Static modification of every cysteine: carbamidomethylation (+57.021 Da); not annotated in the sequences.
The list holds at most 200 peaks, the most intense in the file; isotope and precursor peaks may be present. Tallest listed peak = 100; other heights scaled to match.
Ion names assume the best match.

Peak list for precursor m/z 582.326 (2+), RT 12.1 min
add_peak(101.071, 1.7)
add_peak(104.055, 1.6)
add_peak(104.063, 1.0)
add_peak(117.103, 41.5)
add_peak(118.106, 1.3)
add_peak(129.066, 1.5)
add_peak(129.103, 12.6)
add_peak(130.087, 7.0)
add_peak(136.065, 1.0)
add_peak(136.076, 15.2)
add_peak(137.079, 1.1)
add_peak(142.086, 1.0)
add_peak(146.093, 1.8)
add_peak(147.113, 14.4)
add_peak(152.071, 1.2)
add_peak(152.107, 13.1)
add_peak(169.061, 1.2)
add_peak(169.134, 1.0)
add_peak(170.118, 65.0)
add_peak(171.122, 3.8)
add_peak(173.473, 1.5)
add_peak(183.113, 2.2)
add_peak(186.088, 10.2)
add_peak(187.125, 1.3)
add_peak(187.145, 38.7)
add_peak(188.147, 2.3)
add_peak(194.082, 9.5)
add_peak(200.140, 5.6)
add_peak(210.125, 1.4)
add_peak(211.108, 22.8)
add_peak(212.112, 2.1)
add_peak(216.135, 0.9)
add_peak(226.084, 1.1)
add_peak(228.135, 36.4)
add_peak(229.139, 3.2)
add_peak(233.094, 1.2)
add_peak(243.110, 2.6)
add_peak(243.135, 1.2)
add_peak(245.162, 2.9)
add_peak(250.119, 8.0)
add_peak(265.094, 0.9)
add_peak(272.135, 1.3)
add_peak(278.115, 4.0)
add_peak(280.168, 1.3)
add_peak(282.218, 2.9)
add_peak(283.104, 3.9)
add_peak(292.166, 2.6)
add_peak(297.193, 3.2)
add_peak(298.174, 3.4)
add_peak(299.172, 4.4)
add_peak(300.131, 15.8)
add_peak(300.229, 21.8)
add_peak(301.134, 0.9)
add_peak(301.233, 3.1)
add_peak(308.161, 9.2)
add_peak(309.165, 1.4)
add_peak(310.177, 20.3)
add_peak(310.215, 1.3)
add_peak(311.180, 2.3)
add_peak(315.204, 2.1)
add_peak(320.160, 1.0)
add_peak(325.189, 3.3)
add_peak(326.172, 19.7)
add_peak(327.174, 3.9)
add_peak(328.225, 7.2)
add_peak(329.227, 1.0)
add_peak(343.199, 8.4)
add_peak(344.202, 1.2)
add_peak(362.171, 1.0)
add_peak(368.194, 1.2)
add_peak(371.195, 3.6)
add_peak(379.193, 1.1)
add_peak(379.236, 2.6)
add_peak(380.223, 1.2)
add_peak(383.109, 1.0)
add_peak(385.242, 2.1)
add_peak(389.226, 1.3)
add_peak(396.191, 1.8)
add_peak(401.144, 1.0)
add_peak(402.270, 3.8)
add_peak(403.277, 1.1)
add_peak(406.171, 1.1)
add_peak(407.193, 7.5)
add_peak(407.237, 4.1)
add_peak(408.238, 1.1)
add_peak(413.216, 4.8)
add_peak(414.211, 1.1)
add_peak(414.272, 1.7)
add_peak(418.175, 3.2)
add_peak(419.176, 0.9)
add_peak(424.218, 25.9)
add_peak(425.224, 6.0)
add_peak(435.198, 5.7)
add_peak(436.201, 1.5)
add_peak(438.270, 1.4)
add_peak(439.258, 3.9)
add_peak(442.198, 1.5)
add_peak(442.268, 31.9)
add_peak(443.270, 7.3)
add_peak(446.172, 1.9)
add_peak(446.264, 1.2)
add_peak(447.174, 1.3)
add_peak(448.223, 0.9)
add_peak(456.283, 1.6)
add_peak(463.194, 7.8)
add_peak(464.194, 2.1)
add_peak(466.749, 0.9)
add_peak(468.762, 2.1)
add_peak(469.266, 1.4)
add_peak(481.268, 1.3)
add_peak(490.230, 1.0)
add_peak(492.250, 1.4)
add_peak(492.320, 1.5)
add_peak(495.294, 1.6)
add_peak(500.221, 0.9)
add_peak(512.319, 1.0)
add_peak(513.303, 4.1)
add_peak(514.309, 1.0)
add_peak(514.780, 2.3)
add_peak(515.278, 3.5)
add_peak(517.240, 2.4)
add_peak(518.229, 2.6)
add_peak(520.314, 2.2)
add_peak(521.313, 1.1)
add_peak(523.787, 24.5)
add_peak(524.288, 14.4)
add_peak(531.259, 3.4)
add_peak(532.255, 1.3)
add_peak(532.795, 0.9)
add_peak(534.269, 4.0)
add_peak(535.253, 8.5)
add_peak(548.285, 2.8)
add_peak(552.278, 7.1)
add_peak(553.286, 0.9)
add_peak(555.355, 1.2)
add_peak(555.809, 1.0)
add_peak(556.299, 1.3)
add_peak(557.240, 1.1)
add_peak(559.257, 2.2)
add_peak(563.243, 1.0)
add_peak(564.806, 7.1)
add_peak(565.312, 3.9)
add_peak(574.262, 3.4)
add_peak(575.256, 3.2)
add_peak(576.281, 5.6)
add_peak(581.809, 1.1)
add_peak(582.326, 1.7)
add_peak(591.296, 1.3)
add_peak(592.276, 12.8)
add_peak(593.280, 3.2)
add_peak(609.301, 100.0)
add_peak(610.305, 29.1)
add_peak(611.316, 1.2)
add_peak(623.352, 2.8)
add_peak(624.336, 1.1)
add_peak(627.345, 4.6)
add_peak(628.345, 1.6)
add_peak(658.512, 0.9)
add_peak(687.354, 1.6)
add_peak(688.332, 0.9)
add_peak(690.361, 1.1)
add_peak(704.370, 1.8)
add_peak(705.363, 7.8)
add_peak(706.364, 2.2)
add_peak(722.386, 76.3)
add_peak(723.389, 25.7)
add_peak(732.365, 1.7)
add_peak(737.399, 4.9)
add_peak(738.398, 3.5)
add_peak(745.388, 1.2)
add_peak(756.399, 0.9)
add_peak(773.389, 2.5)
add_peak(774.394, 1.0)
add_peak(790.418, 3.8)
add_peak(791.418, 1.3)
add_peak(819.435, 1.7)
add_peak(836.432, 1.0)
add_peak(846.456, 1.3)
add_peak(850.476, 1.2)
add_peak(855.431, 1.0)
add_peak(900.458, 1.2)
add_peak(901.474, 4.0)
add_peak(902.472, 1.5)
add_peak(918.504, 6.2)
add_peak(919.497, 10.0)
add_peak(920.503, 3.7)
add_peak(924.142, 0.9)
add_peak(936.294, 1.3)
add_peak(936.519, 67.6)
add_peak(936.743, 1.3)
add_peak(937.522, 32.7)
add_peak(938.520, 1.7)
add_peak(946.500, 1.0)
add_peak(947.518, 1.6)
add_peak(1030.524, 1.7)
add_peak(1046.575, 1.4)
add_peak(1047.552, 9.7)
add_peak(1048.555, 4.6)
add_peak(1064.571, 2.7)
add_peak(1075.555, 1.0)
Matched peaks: 147.11 = y1; 310.18 = y2; 424.22 = y3; 552.28 = y4; 609.30 = y5; 722.39 = y6; 936.52 = y7; 468.76 = y7 2+; 1064.57 = y8; 532.80 = y8 2+; 228.14 = b2; 442.27 = b3; 555.36 = b4; 129.10 = y1-H2O; 130.09 = y1-NH3; 292.17 = y2-H2O; 407.19 = y3-NH3; 534.27 = y4-H2O; 535.25 = y4-NH3; 592.28 = y5-NH3; 705.36 = y6-NH3; 919.50 = y7-NH3; 1047.55 = y8-NH3; 210.13 = b2-H2O; 211.11 = b2-NH3; 298.17 = b5-NH3 2+; 200.14 = a2; 414.27 = a3; 582.33 = precursor 2+; 186.09 = internal GQ; 243.11 = internal QN; 250.12 = internal NY-CO; 278.12 = internal NY; 299.17 = internal IGQ; 300.13 = internal GQN; 300.23 = internal K[hydroxyisobutyryl]I-CO; 315.20 = internal QK[hydroxyisobutyryl]-CO; 328.23 = internal K[hydroxyisobutyryl]I; 343.20 = internal QK[hydroxyisobutyryl]; 406.17 = internal QNY; 413.22 = internal IGQN; 456.28 = internal QK[hydroxyisobutyryl]I; 463.19 = internal GQNY; 513.30 = internal QK[hydroxyisobutyryl]IG; 101.07 = imm Q; 136.08 = imm Y; 137.08 = imm Y M+1; 212.11 = b2-NH3 M+1; 229.14 = b2 M+1; 301.13 = internal GQN M+1; 301.23 = internal K[hydroxyisobutyryl]I-CO M+1; 311.18 = y2 M+1; 329.23 = internal K[hydroxyisobutyryl]I M+1; 344.20 = internal QK[hydroxyisobutyryl] M+1; 425.22 = y3 M+1; 443.27 = b3 M+1; 464.19 = internal GQNY M+1; 469.27 = y7 2+ M+1; 514.31 = internal QK[hydroxyisobutyryl]IG M+1; 553.29 = y4 M+1; 593.28 = y5-NH3 M+1; 610.31 = y5 M+1; 706.36 = y6-NH3 M+1; 723.39 = y6 M+1; 920.50 = y7-NH3 M+1; 937.52 = y7 M+1; 938.52 = y7 M+2; 1048.56 = y8-NH3 M+1
Matches:
1) VQK[hydroxyisobutyryl]IGQNYK (prob. 0.90)
Matched intensity: 62%
Cleavages seen: 8 of 8
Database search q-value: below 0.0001
Source protein: Synapsin-1 (Syn1, O88935)

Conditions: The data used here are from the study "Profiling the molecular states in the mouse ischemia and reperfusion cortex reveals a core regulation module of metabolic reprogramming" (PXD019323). Source organism: Mus musculus. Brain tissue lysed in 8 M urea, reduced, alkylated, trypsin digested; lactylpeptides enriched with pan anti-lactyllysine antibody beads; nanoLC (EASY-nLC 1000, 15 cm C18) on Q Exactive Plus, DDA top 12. Digested with trypsin. The instrument in this experiment was Q Exactive Plus; ions were fragmented by HCD.